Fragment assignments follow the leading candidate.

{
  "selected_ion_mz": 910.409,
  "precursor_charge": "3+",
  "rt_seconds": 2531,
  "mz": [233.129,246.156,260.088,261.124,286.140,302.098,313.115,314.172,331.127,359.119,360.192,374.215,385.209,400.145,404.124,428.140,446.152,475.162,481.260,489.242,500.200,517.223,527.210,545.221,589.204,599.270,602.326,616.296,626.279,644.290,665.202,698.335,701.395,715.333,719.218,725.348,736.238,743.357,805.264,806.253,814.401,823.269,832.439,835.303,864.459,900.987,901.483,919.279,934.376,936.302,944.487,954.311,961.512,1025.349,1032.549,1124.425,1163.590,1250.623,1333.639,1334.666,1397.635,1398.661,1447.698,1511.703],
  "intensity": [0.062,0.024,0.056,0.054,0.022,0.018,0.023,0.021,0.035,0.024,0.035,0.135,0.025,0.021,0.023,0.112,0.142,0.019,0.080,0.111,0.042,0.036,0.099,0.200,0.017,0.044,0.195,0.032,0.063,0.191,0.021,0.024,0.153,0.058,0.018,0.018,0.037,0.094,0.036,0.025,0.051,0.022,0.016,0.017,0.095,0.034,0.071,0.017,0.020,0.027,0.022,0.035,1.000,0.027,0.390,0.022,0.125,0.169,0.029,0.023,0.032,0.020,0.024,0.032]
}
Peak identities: 246.16 = y2 +AR; 374.22 = y3 +Q; 489.24 = y4 +D; 602.33 = y5 +L; 701.40 = y6 +V; 864.46 = y7 +Y; 961.51 = y8 +P; 481.26 = y8++; 1032.55 = y9 +A; 1163.59 = y10 +M; 1250.62 = y11 +S; 1511.70 = y13 +NM(ox); 260.09 = b3 +SGD; 331.13 = b4 +A; 446.15 = b5 +D; 545.22 = b6 +V; 644.29 = b7 +V; 743.36 = b8 +V; 814.40 = b9 +A; 944.49 = y8-NH3; 1447.70 = y13-CH4SO; 313.12 = b4-H2O; 428.14 = b5-H2O; 527.21 = b6-H2O; 626.28 = b7-H2O; 725.35 = b8-H2O; 517.22 = a6; 616.30 = a7; 233.13 = internal PY-CO; 261.12 = internal PY; 286.14 = internal ADV; 302.10 = internal DAD; 314.17 = internal DVV; 359.12 = internal GDAD; 360.19 = internal PYV; 385.21 = internal ADVV; 404.12 = internal C(cam)EN
Best candidate: SGDADVVVAGGC(cam)ENM(ox)SMAPYVLDQAR at M+1 (prob. 99%)
Modifications: carbamidomethylation on C12 and oxidation on M15
Chemical formula: C111H178N32O42S3
Intensity explained: 84%
Backbone bonds with an ion: 18 of 25
Source protein: Acetyl-CoA acetyltransferase (ANACAC_00256, B0M9N4)
Organism: Anaerostipes caccae
Neutral mass: 2728.205 Da (M+1 peak)
Residues the ladder does not order: S1-D3, G10-E13, N14-M15, A25-R26

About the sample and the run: Species in the dataset: Anaerostipes caccae and Pseudoramibacter alactolyticus. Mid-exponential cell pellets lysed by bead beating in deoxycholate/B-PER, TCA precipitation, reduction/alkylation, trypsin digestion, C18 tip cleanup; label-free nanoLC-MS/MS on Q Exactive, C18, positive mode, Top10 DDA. The sample: material: cells; time: mid-exponential phase. The peptides result from digestion with trypsin. The spectra come from Q Exactive, and fragmentation was by HCD.